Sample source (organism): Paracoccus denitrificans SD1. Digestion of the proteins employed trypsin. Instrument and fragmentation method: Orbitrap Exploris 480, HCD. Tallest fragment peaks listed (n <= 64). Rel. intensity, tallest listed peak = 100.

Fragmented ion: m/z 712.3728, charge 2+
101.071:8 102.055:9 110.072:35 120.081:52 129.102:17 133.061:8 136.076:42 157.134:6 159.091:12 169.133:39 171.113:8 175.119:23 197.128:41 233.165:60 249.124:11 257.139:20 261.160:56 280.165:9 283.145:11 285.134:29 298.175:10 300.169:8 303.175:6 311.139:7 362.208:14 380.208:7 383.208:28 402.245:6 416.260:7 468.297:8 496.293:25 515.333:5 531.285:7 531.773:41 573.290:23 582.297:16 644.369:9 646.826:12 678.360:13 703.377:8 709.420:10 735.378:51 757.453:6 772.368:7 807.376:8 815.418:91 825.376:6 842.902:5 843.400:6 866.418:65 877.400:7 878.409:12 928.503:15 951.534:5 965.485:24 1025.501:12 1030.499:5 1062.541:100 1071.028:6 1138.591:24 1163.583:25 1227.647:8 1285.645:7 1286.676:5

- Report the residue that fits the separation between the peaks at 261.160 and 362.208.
  The peaks are 101.048 apart, matching threonine (T) with residue mass 101.048.

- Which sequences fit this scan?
  - IFTPVMGFEVAGR (0.99)

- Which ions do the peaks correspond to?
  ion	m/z
imm E	102.055
imm F	120.081
int(PV-CO)	169.133
int(VA)	171.113
y1	175.119
int(PV)	197.128
a2	233.165
int(FT)	249.124
b2	261.160
int(TPV-H2O)	280.165
int(TPV)	298.175
y3	303.175
b3	362.208
y4	402.245
y5	531.285
y10++	531.773
y11-H2O++	573.290
y11++	582.297
y12-H2O++	646.826
y6	678.360
y7	735.378
y8	866.418
y9	965.485
y10	1062.541
y11	1163.583

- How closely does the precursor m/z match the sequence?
  m/z (calc) = 712.3738; error = -1.3 ppm.

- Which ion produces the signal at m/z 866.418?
  That's y8 at m/z 866.418, in other words the last 8 residues (MGFEVAGR), charge 1+.

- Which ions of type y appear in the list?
  y1, y3, y4, y5, y6, y7, y8, y9, y10 and y11.